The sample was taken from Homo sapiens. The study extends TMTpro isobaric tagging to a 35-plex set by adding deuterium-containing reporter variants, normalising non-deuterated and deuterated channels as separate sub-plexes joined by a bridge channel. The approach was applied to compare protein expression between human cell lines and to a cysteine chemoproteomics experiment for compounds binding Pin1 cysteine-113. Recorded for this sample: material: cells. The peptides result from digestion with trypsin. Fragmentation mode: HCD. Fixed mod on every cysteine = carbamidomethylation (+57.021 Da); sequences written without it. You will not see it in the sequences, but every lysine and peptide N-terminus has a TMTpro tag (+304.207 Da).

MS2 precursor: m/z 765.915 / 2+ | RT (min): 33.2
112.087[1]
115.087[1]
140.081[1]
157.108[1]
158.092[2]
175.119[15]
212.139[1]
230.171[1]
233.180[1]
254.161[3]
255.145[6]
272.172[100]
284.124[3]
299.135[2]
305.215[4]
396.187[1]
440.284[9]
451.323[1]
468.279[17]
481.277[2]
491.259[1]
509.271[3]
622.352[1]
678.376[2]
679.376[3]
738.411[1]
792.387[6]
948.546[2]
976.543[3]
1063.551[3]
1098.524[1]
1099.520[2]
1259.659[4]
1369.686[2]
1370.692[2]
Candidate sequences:
* YPGGSPIPADPR	99%
Modified residues: only the fixed ones | Elemental formula: C63[13C]7H108N16[15N]2O20 | Source protein: Uncharacterized protein KIAA1671 (KIAA1671, Q9BY89) | Protein's organism: Homo sapiens | Measured neutral mass: 1529.815 Da
Peak annotations:
112.087[1] = immonium R-NH3
115.087[1] = unknown
140.081[1] = unknown
157.108[1] = y1-H2O
158.092[2] = y1-NH3
175.119[15] = y1
212.139[1] = unknown
230.171[1] = unknown
233.180[1] = unknown
254.161[3] = y2-H2O
255.145[6] = y2-NH3
272.172[100] = y2
284.124[3] = internal PAD
299.135[2] = internal PGGS
305.215[4] = whole tag
396.187[1] = internal PGGSP
440.284[9] = a1
451.323[1] = unknown
468.279[17] = b1
481.277[2] = unknown
491.259[1] = unknown
509.271[3] = internal PGGSPI
622.352[1] = b3
678.376[2] = unknown
679.376[3] = b4
738.411[1] = unknown
792.387[6] = unknown
948.546[2] = a7
976.543[3] = b7
1063.551[3] = y11
1098.524[1] = unknown
1099.520[2] = unknown
1259.659[4] = b10
1369.686[2] = unknown
1370.692[2] = unknown